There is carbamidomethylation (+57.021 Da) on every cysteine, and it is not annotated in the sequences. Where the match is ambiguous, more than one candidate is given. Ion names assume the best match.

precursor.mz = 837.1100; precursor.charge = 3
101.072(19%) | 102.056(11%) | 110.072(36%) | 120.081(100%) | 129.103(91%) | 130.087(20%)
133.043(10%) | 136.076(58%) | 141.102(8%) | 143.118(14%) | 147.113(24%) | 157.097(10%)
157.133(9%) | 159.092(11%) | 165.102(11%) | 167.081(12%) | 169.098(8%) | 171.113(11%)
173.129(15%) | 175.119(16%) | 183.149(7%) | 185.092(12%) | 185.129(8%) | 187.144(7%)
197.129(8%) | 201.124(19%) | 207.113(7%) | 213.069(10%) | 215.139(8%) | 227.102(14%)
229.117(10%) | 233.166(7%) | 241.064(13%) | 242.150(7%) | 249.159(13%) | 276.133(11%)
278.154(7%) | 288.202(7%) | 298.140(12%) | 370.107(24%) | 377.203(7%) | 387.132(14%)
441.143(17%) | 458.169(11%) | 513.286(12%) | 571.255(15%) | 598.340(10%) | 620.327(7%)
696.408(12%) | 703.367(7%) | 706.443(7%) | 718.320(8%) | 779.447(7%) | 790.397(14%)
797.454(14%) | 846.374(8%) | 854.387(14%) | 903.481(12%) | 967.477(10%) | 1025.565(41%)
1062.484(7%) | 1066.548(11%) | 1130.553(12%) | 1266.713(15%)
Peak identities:
147.113  y1+ +K
377.203  y3+ +TE
620.327  y5+ +KD
854.387  y7+ +SM[Oxidation]
967.477  y8+ +L
1130.553  y9+ +Y
201.124  b2+ +SI
696.408  b6+
797.454  b7+ +T
1025.565  b9+ +ID
513.286  b9++
598.340  b11++ +LG
1266.713  b12+ +A
129.103  y1-H2O+
130.087  y1-NH3+
703.367  y6-CH4SO+
790.397  y7-CH4SO+
903.481  y8-CH4SO+
1066.548  y9-CH4SO+
779.447  b7-H2O+
173.129  a2+
242.150  internal LGA
102.056  immonium E
136.076  immonium Y
Peptide matches:
* SIRLPETIDLGALYLSM[Oxidation]KDTEK, probability 0.99
Chemical formula: C110H185N27O37S
Monoisotopic mass: 2508.3145 Da
Error: -2.5 ppm
Bonds covered: 12 of 21
Protein: Pleckstrin (PLEK, P08567)
Location: 117-138
Measured neutral mass: 2508.308 Da

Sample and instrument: Taxon: Homo sapiens. Conditions of this sample: material: peripheral blood mononuclear cells; treatment: inflammatory stimulation; extract: cytoplasmic protein fraction; method: Q Exactive, shotgun LC-MS/MS. Peptides were generated by digestion with trypsin. Fragmentation method: HCD.